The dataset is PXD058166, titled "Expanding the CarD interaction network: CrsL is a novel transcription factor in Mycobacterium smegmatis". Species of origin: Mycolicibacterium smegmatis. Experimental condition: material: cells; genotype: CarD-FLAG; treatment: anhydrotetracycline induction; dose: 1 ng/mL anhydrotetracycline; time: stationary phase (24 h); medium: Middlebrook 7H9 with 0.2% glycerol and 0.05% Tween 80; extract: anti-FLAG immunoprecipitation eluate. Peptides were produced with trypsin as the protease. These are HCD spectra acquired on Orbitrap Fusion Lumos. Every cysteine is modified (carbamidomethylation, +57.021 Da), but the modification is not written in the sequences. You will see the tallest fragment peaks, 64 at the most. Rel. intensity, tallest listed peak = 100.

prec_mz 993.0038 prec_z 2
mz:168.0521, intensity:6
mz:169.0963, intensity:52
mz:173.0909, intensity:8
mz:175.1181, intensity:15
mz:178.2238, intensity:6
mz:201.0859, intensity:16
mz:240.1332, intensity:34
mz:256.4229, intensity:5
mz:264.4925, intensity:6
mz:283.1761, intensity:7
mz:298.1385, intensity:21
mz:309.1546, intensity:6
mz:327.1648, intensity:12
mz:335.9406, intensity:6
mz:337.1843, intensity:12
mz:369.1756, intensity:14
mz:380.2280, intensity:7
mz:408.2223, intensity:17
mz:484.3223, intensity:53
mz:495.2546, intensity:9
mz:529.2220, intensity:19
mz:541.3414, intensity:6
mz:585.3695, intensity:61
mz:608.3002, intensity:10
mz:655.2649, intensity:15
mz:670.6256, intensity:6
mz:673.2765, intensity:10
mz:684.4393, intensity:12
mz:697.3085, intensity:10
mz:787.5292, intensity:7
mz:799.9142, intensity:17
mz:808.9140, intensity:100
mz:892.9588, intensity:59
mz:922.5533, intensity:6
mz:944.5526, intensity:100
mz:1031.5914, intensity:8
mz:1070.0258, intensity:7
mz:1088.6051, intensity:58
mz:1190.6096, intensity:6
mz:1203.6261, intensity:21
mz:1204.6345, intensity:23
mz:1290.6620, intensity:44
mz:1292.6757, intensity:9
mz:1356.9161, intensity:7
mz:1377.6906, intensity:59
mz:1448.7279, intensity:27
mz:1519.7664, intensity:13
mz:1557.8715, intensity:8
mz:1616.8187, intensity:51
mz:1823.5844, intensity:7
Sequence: AEPAPAASSDGSPYVTPLVR
Estimated probability: 99%
PTMs: none
Chemical formula: C87H137N23O30
Precursor mass error: +1.4 ppm
Matched intensity: 86%
Backbone bonds with an ion: 15 of 19
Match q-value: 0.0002
From protein: Dihydrolipoamide acetyltransferase component of pyruvate dehydrogenase complex (sucB, I7GD73)
Precursor neutral mass: 1983.993 Da
Order not shown by the fragments: A1-E2, P13-Y14, P17-V19
Peak assignments: 169.0963 = PA internal, 173.0909 = a2, 175.1181 = y1, 201.0859 = b2, 240.1332 = APA internal, 298.1385 = b3, 327.1648 = PAAS internal, 337.1843 = PAPA internal, 369.1756 = b4, 408.2223 = PAPAA internal, 484.3223 = y4, 495.2546 = PAPAAS internal, 529.2220 = PAASSD internal, 585.3695 = y5, 608.3002 = b7, 684.4393 = y6, 799.9142 = y16-H2O 2+, 808.9140 = y16 2+, 892.9588 = y18 2+, 944.5526 = y8, 1031.5914 = y9, 1088.6051 = y10, 1203.6261 = y11, 1204.6345 = y11 isotope, 1290.6620 = y12, 1377.6906 = y13, 1448.7279 = y14, 1519.7664 = y15, 1616.8187 = y16